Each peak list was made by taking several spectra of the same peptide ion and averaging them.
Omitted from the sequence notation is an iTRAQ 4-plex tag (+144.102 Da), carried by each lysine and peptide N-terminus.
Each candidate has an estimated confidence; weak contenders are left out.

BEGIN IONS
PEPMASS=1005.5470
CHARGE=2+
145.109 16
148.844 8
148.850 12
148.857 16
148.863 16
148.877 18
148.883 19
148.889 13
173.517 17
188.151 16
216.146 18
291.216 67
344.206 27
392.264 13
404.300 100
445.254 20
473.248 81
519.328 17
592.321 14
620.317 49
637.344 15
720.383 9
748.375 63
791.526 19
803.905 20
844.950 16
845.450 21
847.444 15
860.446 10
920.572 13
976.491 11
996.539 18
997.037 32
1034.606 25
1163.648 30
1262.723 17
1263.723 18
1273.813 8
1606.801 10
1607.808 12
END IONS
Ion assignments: 291.216: y1 +K | 404.300: y2 +I | 519.328: y3 +D | 791.526: y4 +K | 920.572: y5 +E | 1034.606: y6 +N | 1163.648: y7 +E | 1262.723: y8 +V | 216.146: b1 +A | 344.206: b2 +Q | 473.248: b3 +E | 620.317: b4 +F | 748.375: b5 +Q | 847.444: b6 +V | 976.491: b7 +E | 1606.801: b11 | 803.905: b11^2 | 860.446: b12^2 +I | 188.151: a1 | 445.254: a3 | 592.321: a4 | 720.383: a5 | 996.539: prec-18^2 | 997.037: prec-17^2 | 145.109: cleaved tag | 1263.723: y8+i | 1607.808: b11+i
Possible sequences:
- AQEFQVENEKDIK [99%]
Elemental formula: C80[13C]9H144N21[15N]3O28
Bond coverage: 12 of 12
Residues whose order the peaks leave open: none

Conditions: Origin (species): Plasmodium falciparum. Fragmented using HCD.